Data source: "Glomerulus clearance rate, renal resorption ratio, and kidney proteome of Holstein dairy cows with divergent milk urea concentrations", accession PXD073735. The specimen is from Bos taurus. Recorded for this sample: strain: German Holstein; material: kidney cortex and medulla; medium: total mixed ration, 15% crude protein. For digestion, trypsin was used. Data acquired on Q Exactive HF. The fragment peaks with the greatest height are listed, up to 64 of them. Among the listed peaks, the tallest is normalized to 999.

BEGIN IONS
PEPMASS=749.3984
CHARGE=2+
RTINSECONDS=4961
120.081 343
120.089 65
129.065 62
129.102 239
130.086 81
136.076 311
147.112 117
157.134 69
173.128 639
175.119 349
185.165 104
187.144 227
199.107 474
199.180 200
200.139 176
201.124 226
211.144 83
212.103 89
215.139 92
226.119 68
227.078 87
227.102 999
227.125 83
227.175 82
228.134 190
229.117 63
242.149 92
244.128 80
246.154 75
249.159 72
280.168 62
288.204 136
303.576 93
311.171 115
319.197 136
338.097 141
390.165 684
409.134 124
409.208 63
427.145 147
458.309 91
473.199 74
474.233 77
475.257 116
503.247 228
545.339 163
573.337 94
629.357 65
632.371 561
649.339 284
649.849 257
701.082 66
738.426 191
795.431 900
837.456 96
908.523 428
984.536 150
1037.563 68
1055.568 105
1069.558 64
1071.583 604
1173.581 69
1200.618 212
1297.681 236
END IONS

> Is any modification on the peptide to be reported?
No modification to report.

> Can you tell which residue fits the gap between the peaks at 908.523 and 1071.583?
The separation is 163.060, consistent with tyrosine (Y) at residue mass 163.063.

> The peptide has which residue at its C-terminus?
Arginine (R)

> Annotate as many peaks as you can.
175.119 is y1+, 288.204 is y2+, 458.309 is y4+, 545.339 is y5+, 632.371 is y6+, 795.431 is y7+, 908.523 is y8+, 1071.583 is y9+, 1200.618 is y10+, 1297.681 is y11+, 649.339 is y11++, 201.124 is b2+, 280.168 is b3-H2O+, 409.208 is b4-H2O+, 173.128 is a2+, 199.107 is PE-CO internal, 199.180 is LL-CO internal, 211.144 is LP internal, 227.102 is PE internal, 227.175 is LL internal, 390.165 is PEY internal, 503.247 is LPEY internal, 136.076 is immonium Y

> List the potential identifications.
{"SLPEYLYSSGLLR": "secure, 99%"}

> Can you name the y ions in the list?
y1, y2, y4, y5, y6, y7, y8, y9, y10 and y11.

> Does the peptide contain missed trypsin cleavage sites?
None were missed.

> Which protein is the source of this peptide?
Acyl-coenzyme A thioesterase MBLAC2 (MBLAC2, A5PJT0), residues 52 to 64.

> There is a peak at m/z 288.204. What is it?
m/z 288.204 is identified as y2+, representing the last 2 residues (LR), charge 1+.